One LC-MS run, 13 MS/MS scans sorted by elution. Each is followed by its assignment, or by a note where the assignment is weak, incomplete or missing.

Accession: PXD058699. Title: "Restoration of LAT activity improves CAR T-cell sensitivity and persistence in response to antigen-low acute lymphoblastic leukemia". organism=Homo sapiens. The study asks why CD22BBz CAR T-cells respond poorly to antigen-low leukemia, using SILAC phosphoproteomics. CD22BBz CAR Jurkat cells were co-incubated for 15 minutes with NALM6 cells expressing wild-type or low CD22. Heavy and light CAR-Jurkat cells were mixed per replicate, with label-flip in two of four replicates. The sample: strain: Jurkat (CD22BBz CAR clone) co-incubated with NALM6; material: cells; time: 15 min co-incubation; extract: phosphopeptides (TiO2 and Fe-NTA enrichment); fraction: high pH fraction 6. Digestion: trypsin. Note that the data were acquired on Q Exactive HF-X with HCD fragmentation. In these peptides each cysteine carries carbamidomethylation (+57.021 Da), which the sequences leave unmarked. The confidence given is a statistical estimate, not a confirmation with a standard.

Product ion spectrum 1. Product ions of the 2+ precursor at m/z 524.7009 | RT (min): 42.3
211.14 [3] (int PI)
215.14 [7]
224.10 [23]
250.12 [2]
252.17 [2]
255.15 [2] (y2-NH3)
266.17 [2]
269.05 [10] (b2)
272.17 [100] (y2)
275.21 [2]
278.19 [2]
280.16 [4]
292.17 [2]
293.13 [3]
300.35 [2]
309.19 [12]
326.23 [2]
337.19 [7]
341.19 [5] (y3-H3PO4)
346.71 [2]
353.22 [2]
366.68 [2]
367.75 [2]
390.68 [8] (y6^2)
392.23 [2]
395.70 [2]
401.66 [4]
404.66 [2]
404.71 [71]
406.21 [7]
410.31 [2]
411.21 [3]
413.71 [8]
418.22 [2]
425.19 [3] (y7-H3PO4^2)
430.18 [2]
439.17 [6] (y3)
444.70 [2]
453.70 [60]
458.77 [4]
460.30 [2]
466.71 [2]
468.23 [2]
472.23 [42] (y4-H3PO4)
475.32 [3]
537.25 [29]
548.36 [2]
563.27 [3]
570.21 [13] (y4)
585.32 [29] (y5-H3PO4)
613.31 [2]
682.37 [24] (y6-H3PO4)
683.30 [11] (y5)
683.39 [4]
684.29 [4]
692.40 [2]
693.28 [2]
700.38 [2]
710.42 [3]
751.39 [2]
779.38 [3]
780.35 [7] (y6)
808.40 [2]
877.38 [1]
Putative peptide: TS[Phospho]PIMS[Phospho]PR (confidence 95%)
Calculated mass: 1047.3861 Da | Precursor mass error: +1.0 ppm | Protein: Nuclear factor of activated T-cells, cytoplasmic 2 (NFATC2, Q13469) | Taxon: Homo sapiens

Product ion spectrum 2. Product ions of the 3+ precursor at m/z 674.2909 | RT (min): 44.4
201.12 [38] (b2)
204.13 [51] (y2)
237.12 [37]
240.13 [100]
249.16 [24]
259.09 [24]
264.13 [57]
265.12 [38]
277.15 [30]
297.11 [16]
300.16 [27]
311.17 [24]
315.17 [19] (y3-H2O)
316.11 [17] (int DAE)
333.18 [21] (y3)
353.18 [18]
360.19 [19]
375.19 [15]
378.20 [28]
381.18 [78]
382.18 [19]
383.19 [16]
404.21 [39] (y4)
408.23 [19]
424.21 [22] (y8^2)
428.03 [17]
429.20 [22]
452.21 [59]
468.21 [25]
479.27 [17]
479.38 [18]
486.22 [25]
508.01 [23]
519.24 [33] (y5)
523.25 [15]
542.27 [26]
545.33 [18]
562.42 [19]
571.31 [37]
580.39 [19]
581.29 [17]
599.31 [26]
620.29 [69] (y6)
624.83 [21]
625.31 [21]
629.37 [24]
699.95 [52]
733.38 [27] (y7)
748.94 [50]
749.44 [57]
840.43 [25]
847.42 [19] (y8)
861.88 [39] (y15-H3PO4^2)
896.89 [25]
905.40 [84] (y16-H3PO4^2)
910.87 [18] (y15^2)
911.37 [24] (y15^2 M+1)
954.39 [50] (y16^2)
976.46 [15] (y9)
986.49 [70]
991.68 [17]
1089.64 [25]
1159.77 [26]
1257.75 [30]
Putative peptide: ISYQRDS[Phospho]DENLTDAEGK (confidence 99%)
Calculated mass: 2019.8423 Da | Precursor mass error: +4.3 ppm | Protein: Cell division cycle-associated protein 2 (CDCA2, Q69YH5) | Taxon: Homo sapiens

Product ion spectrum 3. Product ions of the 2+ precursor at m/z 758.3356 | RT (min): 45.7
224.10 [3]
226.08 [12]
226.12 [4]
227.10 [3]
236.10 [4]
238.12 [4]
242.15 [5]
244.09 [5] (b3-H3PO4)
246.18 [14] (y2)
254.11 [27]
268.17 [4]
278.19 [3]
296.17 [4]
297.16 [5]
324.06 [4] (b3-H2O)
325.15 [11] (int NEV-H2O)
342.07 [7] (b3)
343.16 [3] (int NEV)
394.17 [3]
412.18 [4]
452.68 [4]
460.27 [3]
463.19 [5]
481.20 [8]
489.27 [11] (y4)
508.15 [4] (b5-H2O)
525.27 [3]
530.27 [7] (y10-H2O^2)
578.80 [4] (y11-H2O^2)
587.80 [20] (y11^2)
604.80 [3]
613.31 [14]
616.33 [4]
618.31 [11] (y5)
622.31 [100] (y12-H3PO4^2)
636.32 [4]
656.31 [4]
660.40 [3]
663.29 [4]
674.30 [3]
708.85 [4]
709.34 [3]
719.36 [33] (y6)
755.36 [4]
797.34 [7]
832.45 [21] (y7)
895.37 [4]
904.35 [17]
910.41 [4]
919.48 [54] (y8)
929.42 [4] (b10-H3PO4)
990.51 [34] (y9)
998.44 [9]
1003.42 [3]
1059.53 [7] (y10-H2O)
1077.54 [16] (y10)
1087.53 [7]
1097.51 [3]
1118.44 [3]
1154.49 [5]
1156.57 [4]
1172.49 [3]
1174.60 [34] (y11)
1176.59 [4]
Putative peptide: SSS[Phospho]PSASLTENEVK (confidence 90%)
Calculated mass: 1514.6501 Da | Precursor mass error: +4.3 ppm | Protein: Isoform 5 of Histone-lysine N-methyltransferase NSD2 (NSD2, O96028-5) | Taxon: Homo sapiens

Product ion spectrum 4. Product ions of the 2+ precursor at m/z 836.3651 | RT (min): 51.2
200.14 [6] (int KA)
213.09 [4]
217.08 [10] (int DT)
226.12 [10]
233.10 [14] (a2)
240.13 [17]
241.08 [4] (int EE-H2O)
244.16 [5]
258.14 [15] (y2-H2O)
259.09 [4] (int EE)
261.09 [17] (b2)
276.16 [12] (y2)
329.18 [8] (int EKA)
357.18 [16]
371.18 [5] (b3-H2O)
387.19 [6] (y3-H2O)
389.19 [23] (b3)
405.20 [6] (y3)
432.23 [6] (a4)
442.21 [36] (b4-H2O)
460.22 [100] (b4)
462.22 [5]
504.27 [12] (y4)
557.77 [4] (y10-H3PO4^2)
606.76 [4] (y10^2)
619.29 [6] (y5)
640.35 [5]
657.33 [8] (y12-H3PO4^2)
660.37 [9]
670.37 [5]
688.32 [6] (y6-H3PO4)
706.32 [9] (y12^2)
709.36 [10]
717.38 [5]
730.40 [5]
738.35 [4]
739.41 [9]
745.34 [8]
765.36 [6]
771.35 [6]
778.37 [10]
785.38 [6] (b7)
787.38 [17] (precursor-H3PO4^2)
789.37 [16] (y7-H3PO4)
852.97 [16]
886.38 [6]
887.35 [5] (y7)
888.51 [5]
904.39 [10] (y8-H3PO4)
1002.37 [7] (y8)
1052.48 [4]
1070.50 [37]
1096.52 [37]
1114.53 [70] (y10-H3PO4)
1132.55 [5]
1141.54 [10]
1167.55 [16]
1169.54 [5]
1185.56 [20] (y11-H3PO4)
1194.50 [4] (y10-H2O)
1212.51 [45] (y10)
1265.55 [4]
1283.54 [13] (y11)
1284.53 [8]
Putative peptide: MEKAPIDTS[Phospho]DVEEK (confidence 95%)
Calculated mass: 1670.7110 Da | Precursor mass error: +2.8 ppm | Protein: Exosome complex component RRP45 (EXOSC9, Q06265) | Taxon: Homo sapiens

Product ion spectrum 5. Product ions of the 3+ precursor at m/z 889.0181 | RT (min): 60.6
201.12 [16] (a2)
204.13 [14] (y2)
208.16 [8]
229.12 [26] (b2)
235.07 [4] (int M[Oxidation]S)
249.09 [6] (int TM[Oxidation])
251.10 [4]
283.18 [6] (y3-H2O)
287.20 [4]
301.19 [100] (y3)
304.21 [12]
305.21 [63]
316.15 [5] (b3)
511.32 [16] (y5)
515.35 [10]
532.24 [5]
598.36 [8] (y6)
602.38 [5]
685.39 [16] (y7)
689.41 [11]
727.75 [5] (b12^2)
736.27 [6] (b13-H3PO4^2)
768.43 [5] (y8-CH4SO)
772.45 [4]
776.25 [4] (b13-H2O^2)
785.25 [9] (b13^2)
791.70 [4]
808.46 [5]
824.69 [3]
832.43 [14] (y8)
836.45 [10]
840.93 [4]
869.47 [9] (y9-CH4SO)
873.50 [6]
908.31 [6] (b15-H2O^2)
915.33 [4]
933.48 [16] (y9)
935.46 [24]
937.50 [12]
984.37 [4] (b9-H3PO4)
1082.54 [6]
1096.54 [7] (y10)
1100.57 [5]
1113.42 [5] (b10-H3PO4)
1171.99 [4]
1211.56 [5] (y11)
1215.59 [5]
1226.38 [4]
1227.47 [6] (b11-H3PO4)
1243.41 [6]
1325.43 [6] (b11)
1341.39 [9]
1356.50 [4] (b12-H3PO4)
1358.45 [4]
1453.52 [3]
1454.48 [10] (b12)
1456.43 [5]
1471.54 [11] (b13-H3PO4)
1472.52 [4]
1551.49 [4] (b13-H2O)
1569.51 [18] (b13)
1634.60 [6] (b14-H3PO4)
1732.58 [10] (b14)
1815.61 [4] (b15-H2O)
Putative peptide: LDSSEMDHS[Phospho]ENEDYTM[Oxidation]SSPLPGK (confidence 75%) or LDSS[Phospho]EMDHSENEDYTM[Oxidation]SSPLPGK (confidence 20%)
These differ only in where the modification sits.
Protein: Sister chromatid cohesion protein PDS5 homolog B (PDS5B, Q9NTI5) | Taxon: Homo sapiens

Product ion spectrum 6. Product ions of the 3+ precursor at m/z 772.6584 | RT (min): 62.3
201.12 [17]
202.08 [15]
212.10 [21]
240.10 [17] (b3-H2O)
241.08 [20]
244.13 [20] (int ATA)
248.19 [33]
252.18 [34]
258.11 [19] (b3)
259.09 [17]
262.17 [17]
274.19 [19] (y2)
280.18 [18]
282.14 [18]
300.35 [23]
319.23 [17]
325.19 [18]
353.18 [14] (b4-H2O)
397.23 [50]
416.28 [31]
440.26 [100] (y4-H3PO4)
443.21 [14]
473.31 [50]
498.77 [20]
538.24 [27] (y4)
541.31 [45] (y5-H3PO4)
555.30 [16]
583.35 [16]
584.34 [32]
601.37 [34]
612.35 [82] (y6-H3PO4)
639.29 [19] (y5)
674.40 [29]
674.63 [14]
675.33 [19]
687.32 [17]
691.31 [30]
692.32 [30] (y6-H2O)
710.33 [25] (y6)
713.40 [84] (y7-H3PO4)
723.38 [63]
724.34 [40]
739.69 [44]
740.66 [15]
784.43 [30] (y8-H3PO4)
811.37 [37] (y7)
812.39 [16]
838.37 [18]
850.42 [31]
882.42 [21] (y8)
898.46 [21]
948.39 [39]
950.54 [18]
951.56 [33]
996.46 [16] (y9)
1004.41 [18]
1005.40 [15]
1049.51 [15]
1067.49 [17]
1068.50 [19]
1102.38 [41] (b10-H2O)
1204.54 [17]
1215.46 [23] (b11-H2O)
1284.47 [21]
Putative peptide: EAGLSQS[Phospho]HDDLSNATATPS[Phospho]VR (confidence 55%) or EAGLS[Phospho]QSHDDLSNATATPS[Phospho]VR (confidence 30%)
These differ only in where the modification sits.
Protein: Phospholipid transfer protein C2CD2L (C2CD2L, O14523) | Taxon: Homo sapiens

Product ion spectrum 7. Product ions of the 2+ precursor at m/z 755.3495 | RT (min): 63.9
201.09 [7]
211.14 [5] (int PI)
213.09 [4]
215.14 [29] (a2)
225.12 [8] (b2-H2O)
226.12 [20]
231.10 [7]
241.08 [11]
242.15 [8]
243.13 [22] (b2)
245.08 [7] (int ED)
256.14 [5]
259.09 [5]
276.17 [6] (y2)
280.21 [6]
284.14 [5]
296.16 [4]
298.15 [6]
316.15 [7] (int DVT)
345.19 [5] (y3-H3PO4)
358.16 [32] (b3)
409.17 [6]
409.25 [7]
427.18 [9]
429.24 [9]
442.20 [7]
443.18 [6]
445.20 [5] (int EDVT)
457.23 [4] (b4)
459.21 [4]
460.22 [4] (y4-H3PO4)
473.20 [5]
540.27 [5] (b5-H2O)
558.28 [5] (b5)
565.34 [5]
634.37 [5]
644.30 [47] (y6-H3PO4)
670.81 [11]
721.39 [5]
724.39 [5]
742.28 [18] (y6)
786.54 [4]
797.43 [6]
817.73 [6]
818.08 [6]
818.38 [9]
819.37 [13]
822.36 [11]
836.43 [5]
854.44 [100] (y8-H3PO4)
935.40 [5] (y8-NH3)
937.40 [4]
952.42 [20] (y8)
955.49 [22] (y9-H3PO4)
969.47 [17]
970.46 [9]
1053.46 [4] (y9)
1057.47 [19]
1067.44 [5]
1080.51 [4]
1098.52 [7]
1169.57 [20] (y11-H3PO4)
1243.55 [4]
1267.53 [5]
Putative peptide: IEDVTPIPSDS[Phospho]TR (confidence 90%) or IEDVTPIPSDST[Phospho]R (confidence 5%)
These differ only in where the modification sits.
Calculated mass: 1508.6760 Da | Precursor mass error: +5.6 ppm | Protein: Small ribosomal subunit protein uS11 (RPS14, P62263) | Taxon: Homo sapiens

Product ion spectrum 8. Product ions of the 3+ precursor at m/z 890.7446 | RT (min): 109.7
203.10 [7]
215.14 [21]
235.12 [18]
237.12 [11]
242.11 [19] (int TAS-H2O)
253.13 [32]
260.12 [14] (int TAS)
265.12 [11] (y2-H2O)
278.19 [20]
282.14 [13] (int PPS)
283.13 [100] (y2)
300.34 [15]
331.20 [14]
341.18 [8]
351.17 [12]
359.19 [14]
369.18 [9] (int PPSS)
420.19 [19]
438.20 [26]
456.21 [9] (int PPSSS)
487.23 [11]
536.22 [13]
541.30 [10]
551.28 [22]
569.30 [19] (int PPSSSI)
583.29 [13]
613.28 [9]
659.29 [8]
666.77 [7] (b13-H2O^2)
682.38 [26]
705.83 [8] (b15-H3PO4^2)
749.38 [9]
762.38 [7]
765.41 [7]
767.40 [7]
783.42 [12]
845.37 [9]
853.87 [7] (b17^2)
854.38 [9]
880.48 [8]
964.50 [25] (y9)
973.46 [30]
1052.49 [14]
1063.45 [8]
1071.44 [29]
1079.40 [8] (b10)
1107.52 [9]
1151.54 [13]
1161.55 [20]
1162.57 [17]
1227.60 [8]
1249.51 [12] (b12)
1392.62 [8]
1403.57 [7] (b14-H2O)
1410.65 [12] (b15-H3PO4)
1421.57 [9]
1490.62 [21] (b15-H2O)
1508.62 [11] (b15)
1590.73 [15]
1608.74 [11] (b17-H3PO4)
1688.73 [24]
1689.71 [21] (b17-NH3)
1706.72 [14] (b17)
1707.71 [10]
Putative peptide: S[Phospho]NSSGNLHMAGLTASPTPPSSSIITY (confidence 25%) or SNSS[Phospho]GNLHMAGLTASPTPPSSSIITY (confidence 20%) or SNS[Phospho]SGNLHMAGLTASPTPPSSSIITY (confidence 15%)
These differ only in where the modification sits.

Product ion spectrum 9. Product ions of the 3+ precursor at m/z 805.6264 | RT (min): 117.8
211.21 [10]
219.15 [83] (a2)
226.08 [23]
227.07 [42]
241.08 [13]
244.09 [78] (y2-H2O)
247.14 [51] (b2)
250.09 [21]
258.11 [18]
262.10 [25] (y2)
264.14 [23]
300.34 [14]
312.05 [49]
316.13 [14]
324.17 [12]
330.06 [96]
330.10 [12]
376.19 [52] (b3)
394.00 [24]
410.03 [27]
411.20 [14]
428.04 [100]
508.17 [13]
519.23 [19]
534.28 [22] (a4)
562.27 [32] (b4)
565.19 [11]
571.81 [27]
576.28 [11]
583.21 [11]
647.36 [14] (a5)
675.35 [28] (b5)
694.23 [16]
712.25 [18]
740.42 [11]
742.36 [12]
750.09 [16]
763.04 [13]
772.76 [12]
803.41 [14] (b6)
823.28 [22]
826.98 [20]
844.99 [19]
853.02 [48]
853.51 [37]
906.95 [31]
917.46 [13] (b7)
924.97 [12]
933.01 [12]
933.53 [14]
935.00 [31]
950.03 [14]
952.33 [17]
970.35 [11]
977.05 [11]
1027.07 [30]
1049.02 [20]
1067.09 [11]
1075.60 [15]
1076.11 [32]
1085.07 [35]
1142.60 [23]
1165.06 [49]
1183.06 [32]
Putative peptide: FVEWLQNAEEES[Phospho]ES[Phospho]EGEEN (confidence 90%)
Calculated mass: 2413.8512 Da | Precursor mass error: +2.5 ppm | Protein: eIF5-mimic protein 1 (BZW2, Q9Y6E2) | Taxon: Homo sapiens

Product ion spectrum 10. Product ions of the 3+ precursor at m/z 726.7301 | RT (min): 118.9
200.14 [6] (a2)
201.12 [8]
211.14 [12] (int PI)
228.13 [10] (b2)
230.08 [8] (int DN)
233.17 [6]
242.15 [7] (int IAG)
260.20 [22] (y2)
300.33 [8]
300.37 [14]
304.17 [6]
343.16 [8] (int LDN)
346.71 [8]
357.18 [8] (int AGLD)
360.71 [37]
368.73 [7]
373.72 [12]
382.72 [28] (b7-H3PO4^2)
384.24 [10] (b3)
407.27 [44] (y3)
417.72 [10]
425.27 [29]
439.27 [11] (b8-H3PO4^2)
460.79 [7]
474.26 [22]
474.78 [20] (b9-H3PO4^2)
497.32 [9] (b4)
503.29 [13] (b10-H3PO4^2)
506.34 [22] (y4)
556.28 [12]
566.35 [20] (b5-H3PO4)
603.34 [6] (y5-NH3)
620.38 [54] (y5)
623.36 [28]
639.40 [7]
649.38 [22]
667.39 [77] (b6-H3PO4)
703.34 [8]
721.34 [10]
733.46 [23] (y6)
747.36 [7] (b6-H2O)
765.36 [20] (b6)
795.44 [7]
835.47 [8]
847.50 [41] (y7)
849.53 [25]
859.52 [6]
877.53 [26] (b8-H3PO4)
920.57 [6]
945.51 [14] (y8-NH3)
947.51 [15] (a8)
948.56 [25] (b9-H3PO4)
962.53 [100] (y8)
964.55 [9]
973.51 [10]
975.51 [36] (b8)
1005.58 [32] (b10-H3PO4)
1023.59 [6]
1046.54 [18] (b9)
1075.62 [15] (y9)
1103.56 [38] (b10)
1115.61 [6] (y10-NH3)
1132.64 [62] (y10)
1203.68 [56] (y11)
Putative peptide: INRLS[Phospho]TPIAGLDNINVFLK (confidence 60%) or INRLST[Phospho]PIAGLDNINVFLK (confidence 40%)
These differ only in where the modification sits.
Protein: LIM domain only protein 7 (LMO7, Q8WWI1) | Taxon: Homo sapiens

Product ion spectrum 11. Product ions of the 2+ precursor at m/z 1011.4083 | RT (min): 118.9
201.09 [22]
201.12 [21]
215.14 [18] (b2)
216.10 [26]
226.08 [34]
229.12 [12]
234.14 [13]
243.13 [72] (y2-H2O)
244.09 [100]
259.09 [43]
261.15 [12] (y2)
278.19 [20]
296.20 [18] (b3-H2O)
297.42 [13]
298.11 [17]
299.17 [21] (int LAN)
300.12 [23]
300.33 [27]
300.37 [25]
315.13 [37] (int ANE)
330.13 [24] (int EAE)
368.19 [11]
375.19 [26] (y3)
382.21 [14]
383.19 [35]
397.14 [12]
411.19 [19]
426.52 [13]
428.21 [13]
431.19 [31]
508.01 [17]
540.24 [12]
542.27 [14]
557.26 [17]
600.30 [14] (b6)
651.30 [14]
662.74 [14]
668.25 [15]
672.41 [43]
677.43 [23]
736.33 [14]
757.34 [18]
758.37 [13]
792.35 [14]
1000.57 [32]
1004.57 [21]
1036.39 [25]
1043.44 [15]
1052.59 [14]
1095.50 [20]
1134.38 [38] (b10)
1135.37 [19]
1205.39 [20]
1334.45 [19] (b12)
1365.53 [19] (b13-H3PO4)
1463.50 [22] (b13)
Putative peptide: ITVNGDS[Phospho]S[Phospho]AEAEELANEI (confidence 90%)
Calculated mass: 2020.7915 Da | Precursor mass error: +5.2 ppm | Protein: N-alpha-acetyltransferase 15, NatA auxiliary subunit (NAA15, Q9BXJ9) | Taxon: Homo sapiens

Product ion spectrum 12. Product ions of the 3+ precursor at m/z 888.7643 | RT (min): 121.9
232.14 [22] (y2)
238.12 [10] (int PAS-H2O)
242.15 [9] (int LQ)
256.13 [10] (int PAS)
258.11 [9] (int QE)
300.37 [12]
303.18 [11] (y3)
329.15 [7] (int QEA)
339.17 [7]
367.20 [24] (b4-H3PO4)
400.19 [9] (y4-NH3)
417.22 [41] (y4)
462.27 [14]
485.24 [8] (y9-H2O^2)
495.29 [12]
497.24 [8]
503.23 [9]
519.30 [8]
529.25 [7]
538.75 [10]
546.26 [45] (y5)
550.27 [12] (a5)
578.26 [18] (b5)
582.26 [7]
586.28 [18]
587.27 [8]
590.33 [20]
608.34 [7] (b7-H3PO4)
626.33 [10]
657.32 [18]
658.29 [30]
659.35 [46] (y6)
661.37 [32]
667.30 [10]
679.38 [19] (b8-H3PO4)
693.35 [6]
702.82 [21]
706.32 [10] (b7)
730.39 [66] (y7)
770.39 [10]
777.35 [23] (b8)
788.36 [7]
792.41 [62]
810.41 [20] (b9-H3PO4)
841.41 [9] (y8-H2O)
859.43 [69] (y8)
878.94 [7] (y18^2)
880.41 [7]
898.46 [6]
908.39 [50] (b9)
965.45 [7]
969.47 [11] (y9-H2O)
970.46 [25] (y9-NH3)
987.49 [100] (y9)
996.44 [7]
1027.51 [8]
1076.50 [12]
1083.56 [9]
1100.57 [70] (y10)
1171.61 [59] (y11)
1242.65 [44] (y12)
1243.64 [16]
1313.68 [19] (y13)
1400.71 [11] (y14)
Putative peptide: PS[Phospho]SLLGAAMPASTSAAALQEALENAGR (confidence 50%) or PSS[Phospho]LLGAAMPASTSAAALQEALENAGR (confidence 50%)
These differ only in where the modification sits.
Protein: Nuclear pore complex protein Nup155 (NUP155, O75694) | Taxon: Homo sapiens

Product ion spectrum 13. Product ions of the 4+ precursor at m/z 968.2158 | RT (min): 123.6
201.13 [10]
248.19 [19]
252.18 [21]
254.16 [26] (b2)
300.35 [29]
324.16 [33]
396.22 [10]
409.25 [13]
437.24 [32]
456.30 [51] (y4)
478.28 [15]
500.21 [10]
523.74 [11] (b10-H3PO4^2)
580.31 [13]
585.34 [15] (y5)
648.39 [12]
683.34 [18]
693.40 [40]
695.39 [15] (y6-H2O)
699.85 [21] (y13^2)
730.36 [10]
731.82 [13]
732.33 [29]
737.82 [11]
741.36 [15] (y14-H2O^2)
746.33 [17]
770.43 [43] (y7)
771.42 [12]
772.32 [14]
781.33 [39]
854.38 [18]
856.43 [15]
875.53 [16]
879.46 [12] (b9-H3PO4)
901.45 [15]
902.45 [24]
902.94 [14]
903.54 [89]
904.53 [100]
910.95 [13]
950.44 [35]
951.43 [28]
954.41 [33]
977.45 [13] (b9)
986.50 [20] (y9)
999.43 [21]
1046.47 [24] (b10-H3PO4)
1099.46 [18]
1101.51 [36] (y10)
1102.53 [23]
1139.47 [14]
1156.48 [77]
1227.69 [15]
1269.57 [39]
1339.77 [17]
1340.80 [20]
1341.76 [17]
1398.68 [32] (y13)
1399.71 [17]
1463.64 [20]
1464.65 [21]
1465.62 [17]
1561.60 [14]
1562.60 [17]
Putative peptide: RPS[Phospho]SVGELAS[Phospho]LGQELQAITTATTPSLDSEGQEPALR (confidence 35%) or RPSS[Phospho]VGELAS[Phospho]LGQELQAITTATTPSLDSEGQEPALR (confidence 35%) or RPS[Phospho]SVGELASLGQELQAITTATT[Phospho]PSLDSEGQEPALR (confidence 5%) or RPSS[Phospho]VGELASLGQELQAITTATT[Phospho]PSLDSEGQEPALR (confidence 5%)
These differ only in where the modification sits.
Protein: WD repeat-containing protein 62 (WDR62, O43379) | Taxon: Homo sapiens